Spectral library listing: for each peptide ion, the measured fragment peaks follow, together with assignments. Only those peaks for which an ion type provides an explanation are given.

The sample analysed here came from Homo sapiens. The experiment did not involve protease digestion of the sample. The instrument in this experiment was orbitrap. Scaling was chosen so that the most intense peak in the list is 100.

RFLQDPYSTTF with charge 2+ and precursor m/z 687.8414
- (120.081, 22) [imm(F)]
- (136.076, 32) [imm(Y)]
- (166.087, 28) [y(1)+]
- (175.108, 5) [int TT-CO]
- (185.093, 15) [int TT-H2O]
- (203.103, 8) [int TT]
- (233.129, 8) [int PY-CO]
- (249.123, 8) [y(2)-H2O+]
- (261.124, 5) [int PY]
- (267.135, 30) [y(2)+]
- (304.179, 2) [b(2)+]
- (330.145, 6) [int PYS-H2O]
- (330.677, 6) [b(5)++]
- (348.156, 4) [int PYS]
- (379.204, 18) [b(6)++]
- (417.262, 6) [b(3)+]
- (460.737, 2) [b(7)++]
- (504.249, 5) [b(8)++]
- (517.328, 2) [a(4)+]
- (545.322, 14) [b(4)+]
- (545.770, 2) [b(9)-H2O++]
- (596.296, 7) [b(10)-H2O++]
- (642.344, 2) [b(5)-H2O+]
- (643.325, 7) [b(5)-NH3+]
- (660.347, 100) [b(5)+]
- (715.326, 2) [y(6)+]
- (757.400, 24) [b(6)+]
- (892.471, 23) [a(7)+]
- (920.465, 39) [b(7)+]
- (979.500, 8) [a(8)+]
- (989.488, 17) [b(8)-H2O+]
- (1007.498, 20) [b(8)+]
- (1080.556, 18) [a(9)+]
- (1090.540, 18) [b(9)-H2O+]
- (1108.542, 11) [b(9)+]
- (1191.582, 5) [b(10)-H2O+]
- (1209.584, 5) [b(10)+]
P(correct): 99%

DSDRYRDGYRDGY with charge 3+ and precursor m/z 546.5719
- (136.076, 43) [imm(Y)]
- (175.072, 17) [a(2)+]
- (182.082, 12) [y(1)+]
- (221.093, 7) [y(2)-H2O+]
- (239.104, 9) [y(2)+]
- (440.875, 39) [y(10)+++]
- (492.216, 100) [y(4)-H2O+]
- (501.223, 9) [y(8)++]
- (508.228, 74) [y(12)+++]
- (510.231, 7) [y(4)+]
- (709.810, 27) [y(11)-NH3++]
- (730.318, 17) [y(6)+]
- (793.358, 15) [b(6)+]
- (908.384, 23) [b(7)+]
- (1164.513, 20) [y(9)+]
- (1267.555, 17) [b(10)-NH3+]
- (1284.574, 29) [b(10)+]
- (1302.589, 27) [y(10)-H2O+]
- (1382.572, 31) [b(11)-NH3+]
- (1417.611, 10) [y(11)-H2O+]
- (1439.577, 18) [b(12)-NH3+]
- (1456.610, 18) [b(12)+]
- (1505.644, 21) [y(12)-NH3+]
P(correct): 99%